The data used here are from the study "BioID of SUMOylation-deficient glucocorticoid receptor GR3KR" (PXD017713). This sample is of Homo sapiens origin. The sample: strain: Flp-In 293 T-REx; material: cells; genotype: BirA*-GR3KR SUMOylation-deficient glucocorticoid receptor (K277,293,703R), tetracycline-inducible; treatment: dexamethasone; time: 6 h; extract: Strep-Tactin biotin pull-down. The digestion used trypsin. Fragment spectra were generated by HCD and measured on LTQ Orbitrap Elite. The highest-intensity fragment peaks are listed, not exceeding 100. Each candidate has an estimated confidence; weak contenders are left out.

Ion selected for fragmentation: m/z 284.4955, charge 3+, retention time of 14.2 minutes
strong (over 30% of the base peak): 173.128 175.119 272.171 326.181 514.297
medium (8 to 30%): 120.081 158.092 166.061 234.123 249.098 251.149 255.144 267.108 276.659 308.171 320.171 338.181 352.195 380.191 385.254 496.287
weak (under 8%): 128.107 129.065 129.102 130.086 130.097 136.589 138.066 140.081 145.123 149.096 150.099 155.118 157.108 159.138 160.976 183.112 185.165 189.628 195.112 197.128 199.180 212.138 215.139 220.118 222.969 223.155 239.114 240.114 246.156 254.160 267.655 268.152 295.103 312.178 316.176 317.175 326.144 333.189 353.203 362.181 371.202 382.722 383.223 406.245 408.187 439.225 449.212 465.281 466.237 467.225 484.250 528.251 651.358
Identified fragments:
| m/z | ion |
|---|---|
| 175.119 | y1 |
| 272.171 | y2 |
| 136.589 | y2 2+ |
| 385.254 | y3 |
| 514.297 | y4 |
| 651.358 | y5 |
| 326.181 | y5 2+ |
| 382.722 | y6 2+ |
| 338.181 | b3 |
| 467.225 | b4 |
| 157.108 | y1-H2O |
| 158.092 | y1-NH3 |
| 254.160 | y2-H2O |
| 255.144 | y2-NH3 |
| 496.287 | y4-H2O |
| 317.175 | y5-H2O 2+ |
| 183.112 | b2-H2O |
| 320.171 | b3-H2O |
| 449.212 | b4-H2O |
| 173.128 | a2 |
| 439.225 | a4 |
| 223.155 | int. IH-CO |
| 239.114 | int. HE-CO |
| 249.098 | int. HE-H2O |
| 251.149 | int. IH |
| 267.108 | int. HE |
| 362.181 | int. IHE-H2O |
| 380.191 | int. IHE |
Hits:
#1 SIHEIPR, 99%
Mods: none
Formula: C37H62N12O11
Monoisotopic mass: 850.4661 Da
Precursor mass error: -1.7 ppm
Intensity explained: 74%
Cleavages seen: 6 of 6
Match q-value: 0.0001
Order not fixed by the main ion series: none